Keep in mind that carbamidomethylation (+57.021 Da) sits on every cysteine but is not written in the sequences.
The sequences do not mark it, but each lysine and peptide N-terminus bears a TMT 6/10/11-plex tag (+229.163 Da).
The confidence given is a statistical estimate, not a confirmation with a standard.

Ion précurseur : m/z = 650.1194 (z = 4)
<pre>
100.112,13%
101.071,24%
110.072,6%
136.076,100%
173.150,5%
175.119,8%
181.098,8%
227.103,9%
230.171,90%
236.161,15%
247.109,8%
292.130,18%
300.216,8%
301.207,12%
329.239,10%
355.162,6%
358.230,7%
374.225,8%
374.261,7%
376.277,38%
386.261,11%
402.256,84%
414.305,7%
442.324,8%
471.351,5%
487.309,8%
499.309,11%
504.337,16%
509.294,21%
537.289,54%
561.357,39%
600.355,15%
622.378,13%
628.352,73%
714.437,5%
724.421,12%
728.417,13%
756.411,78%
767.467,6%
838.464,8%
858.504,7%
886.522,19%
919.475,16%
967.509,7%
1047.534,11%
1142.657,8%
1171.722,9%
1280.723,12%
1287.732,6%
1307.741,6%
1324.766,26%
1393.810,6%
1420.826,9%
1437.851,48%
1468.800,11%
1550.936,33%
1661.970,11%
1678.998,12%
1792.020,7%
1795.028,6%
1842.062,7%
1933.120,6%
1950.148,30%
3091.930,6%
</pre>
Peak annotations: y1 376.277, y2 504.337, y3 561.357, y4 724.421, y5 838.464, y6 967.509, y7 1324.766, y8 1437.851, y9 1550.936, y10 1678.998, y11 1842.062, b1 301.207, b2 402.256, b3 499.309, b4 628.352, b5 756.411, b6 919.475, b7 1047.534, y2-NH3 487.309, y7-NH3 1307.741, y8-NH3 1420.826, y10-NH3 1661.970, a2 374.261, a4 600.355, a5 728.417, int PE 227.103, int QY 292.130, int PEQ 355.162, int LK 471.351, int LKEN 714.437, imm. Q 101.071, imm. Y 136.076, intact tag 230.171
Suggested sequence: ATPEQYQILKENYGQK
Est. probability: 0.99
Modified residues: only the fixed ones | Molecular formula: C109[13C]12H192N25[15N]3O34 | Monoisotopic mass: 2596.4469 Da | Precursor error: +0.6 ppm | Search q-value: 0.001 | Protein's organism: Homo sapiens | Precursor neutral mass: 2596.448 Da | Order taken from the database: none

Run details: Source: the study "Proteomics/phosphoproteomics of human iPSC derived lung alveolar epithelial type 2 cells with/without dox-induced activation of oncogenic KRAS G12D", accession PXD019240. The origin of the sample is Homo sapiens. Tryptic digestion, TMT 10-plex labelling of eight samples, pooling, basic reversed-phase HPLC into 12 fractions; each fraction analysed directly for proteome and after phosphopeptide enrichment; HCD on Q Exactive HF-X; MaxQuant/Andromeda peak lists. Experimental condition: strain: iPSC line with NKX2-1 GFP and SFTPC tdTomato reporters; material: iPSC-derived alveolar epithelial type 2 cells; genotype: doxycycline-inducible KRAS G12D in AAVS1; extract: whole proteome; tmt mix: doxycycline vs vehicle. Peptides were generated by digestion with trypsin. MS instrument: Q Exactive HF-X. Multiply charged fragments may be listed at their singly charged m/z, since the data were charge-deconvoluted.